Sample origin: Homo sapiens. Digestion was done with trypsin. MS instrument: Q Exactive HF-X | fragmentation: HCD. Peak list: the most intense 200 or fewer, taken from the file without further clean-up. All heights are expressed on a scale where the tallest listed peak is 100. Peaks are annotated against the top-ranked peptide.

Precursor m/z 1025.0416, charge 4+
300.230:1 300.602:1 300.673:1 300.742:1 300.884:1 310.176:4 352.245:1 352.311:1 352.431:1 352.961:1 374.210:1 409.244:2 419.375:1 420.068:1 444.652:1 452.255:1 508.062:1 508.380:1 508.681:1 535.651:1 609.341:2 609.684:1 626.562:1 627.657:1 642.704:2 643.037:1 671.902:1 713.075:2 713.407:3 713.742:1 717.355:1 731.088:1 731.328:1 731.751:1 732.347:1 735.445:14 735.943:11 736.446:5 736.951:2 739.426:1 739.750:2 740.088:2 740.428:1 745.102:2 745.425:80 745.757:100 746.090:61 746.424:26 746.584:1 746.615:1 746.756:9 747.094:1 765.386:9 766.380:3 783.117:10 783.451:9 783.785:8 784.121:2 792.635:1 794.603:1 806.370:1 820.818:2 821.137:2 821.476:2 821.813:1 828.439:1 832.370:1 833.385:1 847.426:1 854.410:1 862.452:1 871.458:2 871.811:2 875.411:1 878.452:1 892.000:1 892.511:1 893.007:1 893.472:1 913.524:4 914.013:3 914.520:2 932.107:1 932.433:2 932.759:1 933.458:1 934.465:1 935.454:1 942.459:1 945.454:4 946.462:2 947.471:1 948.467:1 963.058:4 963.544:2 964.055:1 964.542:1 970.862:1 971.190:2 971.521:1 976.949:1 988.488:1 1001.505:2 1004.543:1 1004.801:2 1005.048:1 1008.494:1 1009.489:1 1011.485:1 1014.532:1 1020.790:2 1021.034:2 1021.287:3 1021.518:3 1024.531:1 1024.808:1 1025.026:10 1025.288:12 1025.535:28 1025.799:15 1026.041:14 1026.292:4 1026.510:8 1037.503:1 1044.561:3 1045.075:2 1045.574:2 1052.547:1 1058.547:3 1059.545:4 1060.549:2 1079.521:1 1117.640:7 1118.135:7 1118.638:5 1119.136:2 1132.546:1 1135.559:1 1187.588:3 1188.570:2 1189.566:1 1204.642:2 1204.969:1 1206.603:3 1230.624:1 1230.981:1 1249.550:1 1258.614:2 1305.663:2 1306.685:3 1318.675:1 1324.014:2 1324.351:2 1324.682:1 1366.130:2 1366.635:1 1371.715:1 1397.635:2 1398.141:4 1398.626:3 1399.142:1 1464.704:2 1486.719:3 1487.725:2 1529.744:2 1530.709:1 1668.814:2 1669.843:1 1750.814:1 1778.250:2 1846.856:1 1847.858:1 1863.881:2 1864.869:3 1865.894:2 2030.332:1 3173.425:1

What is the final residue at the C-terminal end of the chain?
Lysine, i.e. K.

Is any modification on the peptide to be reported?
Yes, the peptide carries trioxidation on C16.

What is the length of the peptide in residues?
The peptide has 37 residues.

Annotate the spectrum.
310.18 [y2 +YK], 409.24 [y3 +V], 862.45 [y7], 735.45 [y12++], 892.00 [y15++ +PTD], 713.08 [y18+++ +PTR], 1117.64 [y19++ +P], 745.43 [y19+++], 783.12 [y20+++ +L], 820.82 [y21+++ +I], 970.86 [y25+++], 1204.64 [y32+++], 731.33 [b8], 832.37 [b9 +T], 945.45 [b10 +L], 1058.55 [b11 +L], 1187.59 [b12 +E], 1258.61 [b13 +A], 1371.72 [b14 +L], 1486.72 [b15 +D], 1750.81 [b17 +C[Trioxidation]I], 1863.88 [b18 +L], 1206.60 [b23++], 374.21 [y6-H2O++], 1846.86 [b18-NH3], 1305.66 [b25-H2O++], 1230.62 [a13], 1020.79 [precursor-NH3++++], 713.41 [y18+++ 13C], 713.74 [y18+++ 13C2], 735.94 [y12++ 13C], 736.45 [y12++ 13C2], 736.95 [y12++ 13C3], 745.76 [y19+++ 13C], 746.09 [y19+++ 13C2], 746.42 [y19+++ 13C3], 783.45 [y20+++ 13C], 783.79 [y20+++ 13C2], 784.12 [y20+++ 13C3], 946.46 [b10 13C], 947.47 [b10 13C2], 971.19 [y25+++ 13C], 971.52 [y25+++ 13C2], 1021.03 [precursor-NH3++++ 13C], 1021.29 [precursor-NH3++++ 13C2], 1059.55 [b11 13C], 1060.55 [b11 13C2], 1118.14 [y19++ 13C], 1118.64 [y19++ 13C2], 1119.14 [y19++ 13C3], 1204.97 [y32+++ 13C], 1487.73 [b15 13C], 1847.86 [b18-NH3 13C], 1864.87 [b18 13C]

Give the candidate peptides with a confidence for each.
1) KDGNASGTTLLEALDC[Trioxidation]ILPPTRPTDKPLRLPLQDVYK (0.85)

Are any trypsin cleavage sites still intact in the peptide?
2: after K1 and R29.